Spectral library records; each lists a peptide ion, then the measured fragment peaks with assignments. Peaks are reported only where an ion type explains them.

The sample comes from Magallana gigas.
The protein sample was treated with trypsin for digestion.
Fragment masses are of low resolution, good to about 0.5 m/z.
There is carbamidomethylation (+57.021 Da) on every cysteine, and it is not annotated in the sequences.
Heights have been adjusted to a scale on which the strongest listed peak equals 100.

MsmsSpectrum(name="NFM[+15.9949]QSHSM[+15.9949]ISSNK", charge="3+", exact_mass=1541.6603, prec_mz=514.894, productMz=np.array([641.5, 503.8, 477.1, 567.9, 234.2, 559.0, 460.5, 262.2, 714.9, 435.4, 548.3, 409.3]), y=np.array([100, 51, 35, 14, 11, 10, 6, 5, 5, 4, 4, 2]), assignment=["y11++", "y9++", "y12+++", "y10++", "a2+", "y10-H2O++", "y8++", "b2+", "y12++", "y4+", "y5+", "b3+"])
Chance of being right: 99%

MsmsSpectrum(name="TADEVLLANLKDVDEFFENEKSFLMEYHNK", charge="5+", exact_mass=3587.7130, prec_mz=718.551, productMz=np.array([769.4, 1025.6, 835.1]), y=np.array([100, 46, 10]), assignment=["y18+++", "b18++", "y13++"])
Chance of being right: 99%

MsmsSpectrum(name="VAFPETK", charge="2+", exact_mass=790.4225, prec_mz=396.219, productMz=np.array([621.3, 387.3, 474.2, 171.1, 311.3, 143.1, 318.1, 692.3, 622.3, 248.2, 544.3]), y=np.array([100, 46, 26, 24, 16, 13, 11, 11, 11, 7, 5]), assignment=["y5+", "parent-H2O++", "y4+", "b2+", "y5++", "a2+", "b3+", "y6+", "y5+ isotope", "y2+", "b5+"])
Chance of being right: 98%

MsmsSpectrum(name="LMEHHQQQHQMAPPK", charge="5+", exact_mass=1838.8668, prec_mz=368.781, productMz=np.array([477.2, 433.5, 500.9, 341.4, 244.4, 649.5, 412.4]), y=np.array([100, 85, 52, 51, 7, 4, 3]), assignment=["b11+++", "b10+++", "b12+++", "y3+", "y2+", "b10++", "y4+"])
Chance of being right: 99%